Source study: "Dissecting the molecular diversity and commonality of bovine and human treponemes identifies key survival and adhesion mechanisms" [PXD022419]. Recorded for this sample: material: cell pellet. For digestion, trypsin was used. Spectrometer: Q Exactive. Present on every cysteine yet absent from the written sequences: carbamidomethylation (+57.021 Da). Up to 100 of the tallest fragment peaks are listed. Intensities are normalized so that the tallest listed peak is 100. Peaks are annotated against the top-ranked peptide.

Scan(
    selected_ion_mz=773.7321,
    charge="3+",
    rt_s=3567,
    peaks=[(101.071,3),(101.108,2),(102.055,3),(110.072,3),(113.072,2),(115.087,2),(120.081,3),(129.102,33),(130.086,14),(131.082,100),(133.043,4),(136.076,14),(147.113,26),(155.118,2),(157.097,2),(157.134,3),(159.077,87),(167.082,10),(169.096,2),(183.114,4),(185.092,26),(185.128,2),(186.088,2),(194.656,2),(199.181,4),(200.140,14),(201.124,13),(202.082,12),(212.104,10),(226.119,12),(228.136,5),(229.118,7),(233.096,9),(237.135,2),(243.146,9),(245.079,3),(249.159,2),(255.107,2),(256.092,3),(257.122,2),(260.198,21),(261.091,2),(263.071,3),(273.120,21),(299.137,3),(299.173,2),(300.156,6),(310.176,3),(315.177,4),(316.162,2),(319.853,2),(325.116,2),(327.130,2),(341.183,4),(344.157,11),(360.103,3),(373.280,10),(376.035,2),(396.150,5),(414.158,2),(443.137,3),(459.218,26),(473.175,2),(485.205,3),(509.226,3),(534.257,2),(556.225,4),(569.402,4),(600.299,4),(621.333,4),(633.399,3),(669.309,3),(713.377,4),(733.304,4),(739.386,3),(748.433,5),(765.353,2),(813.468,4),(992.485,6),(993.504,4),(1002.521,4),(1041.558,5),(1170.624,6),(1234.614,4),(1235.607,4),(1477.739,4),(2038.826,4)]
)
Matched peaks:
147.113,y1
260.198,y2
373.280,y3
633.399,y5
748.433,y6
992.485,y8
1234.614,y10
159.077,b2
129.102,y1-H2O
130.086,y1-NH3
569.402,y5-CH4SO
813.468,y7-CH4SO
1170.624,y10-CH4SO
993.504,y17-NH3^2+
212.104,b3-H2O
299.137,b4-H2O
414.158,b5-NH3
485.205,b6-NH3
131.082,a2
157.134,internal AL-CO
185.128,internal AL
186.088,internal NA
200.140,internal IN-CO
201.124,internal LD-CO
202.082,internal SN
228.136,internal IN
229.118,internal LD
243.146,internal NK
245.079,internal DE
255.107,internal ASN-H2O
263.071,internal DM[Oxidation]
273.120,internal ASN
299.173,internal NAL
300.156,internal ALD
344.157,internal AASN
360.103,internal DED
101.108,immonium K
102.055,immonium E
1235.607,y10 13C
Top hit: SAASNALDINKELDEDM[Oxidation]LIIK
Assignment confidence: 90%
Runners-up: none
PTMs: oxidation on M17
Chemical formula: C98H167N25O37S
Precursor mass error: +3.0 ppm
Bond coverage: 8 of 20
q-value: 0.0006